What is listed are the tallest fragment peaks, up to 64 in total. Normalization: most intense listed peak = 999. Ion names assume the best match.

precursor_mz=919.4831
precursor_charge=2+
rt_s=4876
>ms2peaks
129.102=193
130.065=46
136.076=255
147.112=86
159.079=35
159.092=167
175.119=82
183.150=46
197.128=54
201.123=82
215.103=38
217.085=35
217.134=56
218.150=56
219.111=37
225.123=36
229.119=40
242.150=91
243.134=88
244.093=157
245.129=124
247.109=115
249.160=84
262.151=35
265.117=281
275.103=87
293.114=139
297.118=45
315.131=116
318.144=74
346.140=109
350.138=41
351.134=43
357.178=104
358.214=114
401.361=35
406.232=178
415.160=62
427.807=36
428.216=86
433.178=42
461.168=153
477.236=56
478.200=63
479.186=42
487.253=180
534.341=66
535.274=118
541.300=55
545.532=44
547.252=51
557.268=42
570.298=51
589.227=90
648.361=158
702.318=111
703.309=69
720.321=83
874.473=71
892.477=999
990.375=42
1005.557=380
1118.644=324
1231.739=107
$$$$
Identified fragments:
y(1) +K: 147.11
y(2) +A: 218.15
y(4) +TS: 406.23
y(5) +E: 535.27
y(6) +L: 648.36
y(8) +PF: 892.48
y(9) +I: 1005.56
y(10) +L: 1118.64
y(11) +L: 1231.74
b(2) +EY: 293.11
b(4) +AD: 479.19
b(6) +QL: 720.32
y(1)-H2O: 129.10
y(2)-NH3: 201.12
y(8)-H2O: 874.47
b(2)-H2O: 275.10
b(3)-H2O: 346.14
b(4)-H2O: 461.17
b(5)-H2O: 589.23
b(6)-H2O: 702.32
a(2): 265.12
int. SA: 159.08
int. PF-CO: 217.13
int. LE-H2O: 225.12
int. QL: 242.15
int. LE: 243.13
int. DQ: 244.09
int. PF: 245.13
int. ADQ: 315.13
int. YAD: 350.14
int. DQL: 357.18
int. IPF: 358.21
int. ADQL: 428.22
int. PFLE: 487.25
imm Y: 136.08
Likeliest peptide: EYADQLLIPFLETSAK
Estimated probability: 0.99
Mods: none | Elemental formula: C85H132N18O27 | Theoretical neutral mass: 1836.9509 Da | Error: +0.4 ppm | Intensity explained: 76% | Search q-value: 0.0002 | Protein match: Uncharacterized protein (RRG08_042633, A0AAE0XQ02) | Location: 138-153 | Neutral mass: 1836.952 Da

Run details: Material from Elysia crispata was analysed. Mucus extracted in Tris/urea/SDS buffer, reduced, alkylated, acetone-precipitated; SDS-PAGE, in-gel trypsin digestion; nanoLC (EASY-Spray C18, 120 min gradient) on Q Exactive Orbitrap MS/MS. Conditions of this sample: material: mucus; time: adult. Enzyme: trypsin. Spectra were recorded on Q Exactive using HCD fragmentation.